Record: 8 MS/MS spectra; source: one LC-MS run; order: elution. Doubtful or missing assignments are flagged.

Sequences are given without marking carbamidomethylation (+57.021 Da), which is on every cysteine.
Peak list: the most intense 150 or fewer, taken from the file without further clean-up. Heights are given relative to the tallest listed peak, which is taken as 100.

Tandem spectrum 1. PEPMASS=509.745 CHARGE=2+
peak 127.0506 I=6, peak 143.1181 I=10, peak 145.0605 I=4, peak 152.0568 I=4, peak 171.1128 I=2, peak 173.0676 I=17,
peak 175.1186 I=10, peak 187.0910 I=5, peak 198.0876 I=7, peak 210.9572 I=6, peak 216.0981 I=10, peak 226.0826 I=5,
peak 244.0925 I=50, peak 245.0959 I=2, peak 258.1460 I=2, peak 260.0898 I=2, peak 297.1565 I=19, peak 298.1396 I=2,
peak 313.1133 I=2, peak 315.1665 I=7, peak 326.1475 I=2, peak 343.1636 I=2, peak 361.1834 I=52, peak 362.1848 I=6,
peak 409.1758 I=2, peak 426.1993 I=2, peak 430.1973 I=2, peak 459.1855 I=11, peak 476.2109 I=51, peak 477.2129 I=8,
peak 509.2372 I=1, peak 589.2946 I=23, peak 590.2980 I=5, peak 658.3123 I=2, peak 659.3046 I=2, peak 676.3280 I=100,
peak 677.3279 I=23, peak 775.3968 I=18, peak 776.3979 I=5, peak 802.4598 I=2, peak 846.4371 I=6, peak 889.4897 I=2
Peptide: no peptide assigned

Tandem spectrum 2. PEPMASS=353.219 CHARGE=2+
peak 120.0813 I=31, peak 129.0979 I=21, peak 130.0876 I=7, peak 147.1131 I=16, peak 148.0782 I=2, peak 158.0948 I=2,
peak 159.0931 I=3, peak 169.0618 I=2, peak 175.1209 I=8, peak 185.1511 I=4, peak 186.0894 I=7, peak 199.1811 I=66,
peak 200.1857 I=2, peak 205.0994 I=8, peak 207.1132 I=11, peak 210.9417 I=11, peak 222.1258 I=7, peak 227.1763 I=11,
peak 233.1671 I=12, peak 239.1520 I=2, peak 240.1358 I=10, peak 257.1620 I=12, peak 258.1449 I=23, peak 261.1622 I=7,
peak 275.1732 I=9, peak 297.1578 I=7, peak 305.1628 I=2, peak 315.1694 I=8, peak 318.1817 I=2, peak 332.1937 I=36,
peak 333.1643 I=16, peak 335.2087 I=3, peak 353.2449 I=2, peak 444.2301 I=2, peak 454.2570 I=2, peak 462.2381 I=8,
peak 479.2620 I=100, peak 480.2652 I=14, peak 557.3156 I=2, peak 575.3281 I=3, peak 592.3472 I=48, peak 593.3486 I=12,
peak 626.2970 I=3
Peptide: no reliable match

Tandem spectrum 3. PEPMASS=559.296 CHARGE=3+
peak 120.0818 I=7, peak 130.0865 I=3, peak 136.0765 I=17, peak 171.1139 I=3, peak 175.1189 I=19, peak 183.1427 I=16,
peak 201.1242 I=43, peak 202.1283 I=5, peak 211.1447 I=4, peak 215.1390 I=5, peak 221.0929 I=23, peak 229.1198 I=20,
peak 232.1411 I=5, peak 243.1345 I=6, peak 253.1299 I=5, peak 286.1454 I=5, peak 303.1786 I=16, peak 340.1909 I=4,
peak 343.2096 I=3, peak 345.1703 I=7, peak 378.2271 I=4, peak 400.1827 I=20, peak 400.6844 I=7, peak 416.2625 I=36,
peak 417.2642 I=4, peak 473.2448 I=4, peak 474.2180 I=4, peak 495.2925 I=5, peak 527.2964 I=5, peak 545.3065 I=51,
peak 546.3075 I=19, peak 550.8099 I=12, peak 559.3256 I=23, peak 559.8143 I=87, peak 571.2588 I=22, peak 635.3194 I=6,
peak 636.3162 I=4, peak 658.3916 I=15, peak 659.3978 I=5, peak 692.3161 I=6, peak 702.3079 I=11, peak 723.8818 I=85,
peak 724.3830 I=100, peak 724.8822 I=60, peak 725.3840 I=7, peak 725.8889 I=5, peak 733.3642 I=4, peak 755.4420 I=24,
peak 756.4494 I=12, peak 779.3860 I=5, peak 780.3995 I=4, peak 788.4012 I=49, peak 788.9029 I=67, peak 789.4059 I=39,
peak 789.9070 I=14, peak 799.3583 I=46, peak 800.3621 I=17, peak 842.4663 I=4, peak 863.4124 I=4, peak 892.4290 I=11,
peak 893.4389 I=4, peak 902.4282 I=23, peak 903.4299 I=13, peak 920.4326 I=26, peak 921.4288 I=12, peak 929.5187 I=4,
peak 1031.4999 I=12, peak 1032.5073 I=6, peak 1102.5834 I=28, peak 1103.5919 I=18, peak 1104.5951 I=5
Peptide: unknown
Several fragments fit a peptide of similar m/z: VEGMRPYSPLELAGR (3+, m/z 558.96): y1 175.1189, b2 229.1198, y2 232.1411, y3 303.1786, y4 416.2625, y5 545.3065, y6 658.3916, y7 755.4420, b8 920.4326, y10 1102.5834

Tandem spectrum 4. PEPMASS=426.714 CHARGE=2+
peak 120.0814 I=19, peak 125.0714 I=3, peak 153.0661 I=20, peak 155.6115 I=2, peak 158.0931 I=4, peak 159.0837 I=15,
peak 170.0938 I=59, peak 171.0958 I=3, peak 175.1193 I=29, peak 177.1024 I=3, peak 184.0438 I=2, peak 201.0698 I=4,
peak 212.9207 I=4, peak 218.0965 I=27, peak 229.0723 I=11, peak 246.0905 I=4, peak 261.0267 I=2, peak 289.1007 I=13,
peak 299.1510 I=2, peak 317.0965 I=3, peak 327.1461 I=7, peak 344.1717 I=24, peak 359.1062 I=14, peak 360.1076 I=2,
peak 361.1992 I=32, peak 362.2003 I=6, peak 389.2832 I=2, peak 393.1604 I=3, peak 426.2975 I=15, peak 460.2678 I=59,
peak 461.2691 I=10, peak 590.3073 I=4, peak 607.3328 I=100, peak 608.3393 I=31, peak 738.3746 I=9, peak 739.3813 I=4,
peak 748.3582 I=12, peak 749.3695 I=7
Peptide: not identified

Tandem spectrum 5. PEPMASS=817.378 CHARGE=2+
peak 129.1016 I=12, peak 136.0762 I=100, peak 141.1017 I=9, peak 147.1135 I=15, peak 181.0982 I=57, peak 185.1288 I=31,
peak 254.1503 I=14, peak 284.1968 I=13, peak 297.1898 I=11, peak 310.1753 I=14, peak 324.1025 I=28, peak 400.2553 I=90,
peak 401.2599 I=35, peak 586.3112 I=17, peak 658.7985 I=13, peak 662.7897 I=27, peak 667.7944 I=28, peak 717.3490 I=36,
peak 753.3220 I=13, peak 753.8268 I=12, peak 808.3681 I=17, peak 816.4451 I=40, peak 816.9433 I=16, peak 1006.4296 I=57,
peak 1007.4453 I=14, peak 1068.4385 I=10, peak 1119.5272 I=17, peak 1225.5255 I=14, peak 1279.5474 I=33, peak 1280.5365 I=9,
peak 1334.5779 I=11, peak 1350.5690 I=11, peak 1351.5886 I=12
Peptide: no confident match
Several fragments fit a peptide of similar m/z: LAVACISSDMPQWR (2+, m/z 817.40): b2 185.1288, b3 284.1968, y4 586.3112, y5 717.3490, y9 1119.5272, y10 1279.5474

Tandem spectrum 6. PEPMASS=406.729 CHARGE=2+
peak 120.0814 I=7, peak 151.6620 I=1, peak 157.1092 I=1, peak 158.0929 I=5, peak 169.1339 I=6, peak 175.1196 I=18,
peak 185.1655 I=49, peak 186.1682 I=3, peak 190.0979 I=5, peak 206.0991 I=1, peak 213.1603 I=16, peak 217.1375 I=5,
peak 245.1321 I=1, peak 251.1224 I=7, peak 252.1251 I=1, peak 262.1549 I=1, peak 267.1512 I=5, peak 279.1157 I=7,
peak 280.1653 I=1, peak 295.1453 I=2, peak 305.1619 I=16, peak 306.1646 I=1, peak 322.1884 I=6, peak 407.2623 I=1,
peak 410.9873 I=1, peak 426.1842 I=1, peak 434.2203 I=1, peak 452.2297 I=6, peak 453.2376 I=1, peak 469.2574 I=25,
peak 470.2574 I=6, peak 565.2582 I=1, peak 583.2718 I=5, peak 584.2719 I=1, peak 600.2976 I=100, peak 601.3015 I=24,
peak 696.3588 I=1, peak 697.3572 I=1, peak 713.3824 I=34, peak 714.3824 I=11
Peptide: VHRGTSR - tentative
Fragment ions:
m/z 157.1092: y1-H2O
m/z 158.0929: y1-NH3
m/z 175.1196: y1
m/z 262.1549: y2
m/z 267.1512: b5-H2O^2+
m/z 696.3588: y6-NH3
m/z 697.3572: y6-NH3 M+1
m/z 713.3824: y6
m/z 714.3824: y6 M+1

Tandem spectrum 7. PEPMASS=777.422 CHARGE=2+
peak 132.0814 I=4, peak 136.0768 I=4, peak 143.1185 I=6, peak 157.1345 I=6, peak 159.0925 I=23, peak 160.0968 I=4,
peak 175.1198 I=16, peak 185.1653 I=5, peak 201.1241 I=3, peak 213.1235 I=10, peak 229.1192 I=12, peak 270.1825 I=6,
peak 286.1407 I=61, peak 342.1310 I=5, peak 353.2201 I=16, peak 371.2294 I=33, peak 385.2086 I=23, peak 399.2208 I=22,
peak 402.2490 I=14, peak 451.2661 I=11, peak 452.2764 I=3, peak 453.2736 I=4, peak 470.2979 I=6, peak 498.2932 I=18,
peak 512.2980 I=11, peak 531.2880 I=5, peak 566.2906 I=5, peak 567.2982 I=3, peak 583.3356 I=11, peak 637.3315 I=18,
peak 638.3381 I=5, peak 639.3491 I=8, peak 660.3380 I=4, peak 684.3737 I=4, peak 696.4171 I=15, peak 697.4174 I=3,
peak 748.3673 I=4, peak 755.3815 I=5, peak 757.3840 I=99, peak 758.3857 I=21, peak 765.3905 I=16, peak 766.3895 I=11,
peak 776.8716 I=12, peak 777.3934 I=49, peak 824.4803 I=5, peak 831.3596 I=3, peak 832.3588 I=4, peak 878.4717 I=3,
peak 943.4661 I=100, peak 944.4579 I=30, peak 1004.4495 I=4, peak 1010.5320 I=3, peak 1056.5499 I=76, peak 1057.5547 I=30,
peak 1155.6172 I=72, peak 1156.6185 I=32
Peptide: no reliable match

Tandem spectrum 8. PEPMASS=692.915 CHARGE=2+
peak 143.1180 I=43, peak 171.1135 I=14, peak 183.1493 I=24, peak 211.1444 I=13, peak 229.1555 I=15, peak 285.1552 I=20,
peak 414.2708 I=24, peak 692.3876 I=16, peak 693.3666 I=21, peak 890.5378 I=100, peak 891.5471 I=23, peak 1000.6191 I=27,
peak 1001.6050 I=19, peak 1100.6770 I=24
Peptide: GLNPLPIFVSSLK - good
Molecular formula: C66H109N15O17 | Cleavages seen: 3 of 12 | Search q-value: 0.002 | Stretches of unproven order: G1-L2, P4-L5, P6-K13
Fragment ions:
m/z 143.1180: a2
m/z 171.1135: b2
m/z 183.1493: internal-PL-CO
m/z 211.1444: internal-PL
m/z 285.1552: b3
m/z 890.5378: y8
m/z 891.5471: y8 M+1
m/z 1100.6770: y10

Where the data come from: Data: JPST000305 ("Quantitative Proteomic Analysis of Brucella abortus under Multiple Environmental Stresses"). The sample analysed here came from Brucella abortus. Brucella abortus was exposed for 3 h to seven single stresses (serum, nutrient starvation, acid/heat/salt/osmotic, peroxide/nitric oxide, oxygen deficiency, iron limitation, polymyxin B) and a combined multi-stress, then compared with a control grown in tryptic soy broth. Label-free proteomics quantified the proteome changes, with two biological and two technical replicates per condition. Cells were washed, sonicated in lysis buffer, then proteins were reduced, alkylated and trypsin-digested in solution. Nano-LC C18, 195 min gradient, Q Exactive HF, data-dependent top-15 HCD, label-free quantification with Proteome Discoverer/SEQUEST. For digestion, trypsin was used.